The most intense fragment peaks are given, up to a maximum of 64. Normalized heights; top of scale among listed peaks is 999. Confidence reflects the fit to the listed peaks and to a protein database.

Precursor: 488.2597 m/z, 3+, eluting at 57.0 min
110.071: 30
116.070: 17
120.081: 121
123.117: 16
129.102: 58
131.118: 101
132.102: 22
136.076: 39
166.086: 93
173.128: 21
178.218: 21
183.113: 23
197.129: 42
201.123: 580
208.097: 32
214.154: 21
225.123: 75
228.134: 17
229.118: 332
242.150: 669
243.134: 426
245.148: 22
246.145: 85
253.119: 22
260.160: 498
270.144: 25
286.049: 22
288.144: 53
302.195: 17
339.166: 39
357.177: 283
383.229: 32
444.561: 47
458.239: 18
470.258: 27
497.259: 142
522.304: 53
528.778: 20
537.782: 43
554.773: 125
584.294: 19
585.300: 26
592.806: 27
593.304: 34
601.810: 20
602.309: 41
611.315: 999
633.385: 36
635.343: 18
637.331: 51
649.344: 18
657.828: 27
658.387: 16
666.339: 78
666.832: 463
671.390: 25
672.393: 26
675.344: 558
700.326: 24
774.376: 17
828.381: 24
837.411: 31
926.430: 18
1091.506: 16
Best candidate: LQIDRAEDRSIF
Conf.: firm
Competing matches: none close
PTMs: none
Formula: C63H103N19O21
Calculated mass: 1461.7576 Da
Mass error: -0.2 ppm
Intensity explained: 71%
Bond coverage: 9 of 11
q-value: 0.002
Protein: Carbamoyl-phosphate synthase [ammonia], mitochondrial (CPS1, P31327)
Location: 1081-1092
Precursor neutral mass: 1461.757 Da
Assigned peaks:
611.315 y10++
242.150 b2+
201.123 internal SI
675.344 y11++
666.832 y11-NH3++
229.118 internal ID
357.177 internal QID
497.259 y8++
554.773 y9++
120.081 Imm-F
166.086 y1+
666.339 y11-H2O++
225.123 b2-NH3+
522.304 y4+
637.331 y5+
602.309 y10-H2O++
593.304 b10++ M+1
837.411 y7+
470.258 b4+
592.806 b10++
183.113 internal SI-H2O
214.154 a2+
173.128 internal SI-CO
584.294 b10-NH3++
649.344 b11++
1091.506 y9-NH3+

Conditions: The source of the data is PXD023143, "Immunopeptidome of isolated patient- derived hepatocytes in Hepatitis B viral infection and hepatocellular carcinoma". The sample under study is from Homo sapiens. Conditions of this sample: extract: HLA-I bound peptides (immunoprecipitation). The peptides under study were measured in the absence of a protease digestion step. Data were collected with HCD fragmentation on Orbitrap Fusion Lumos.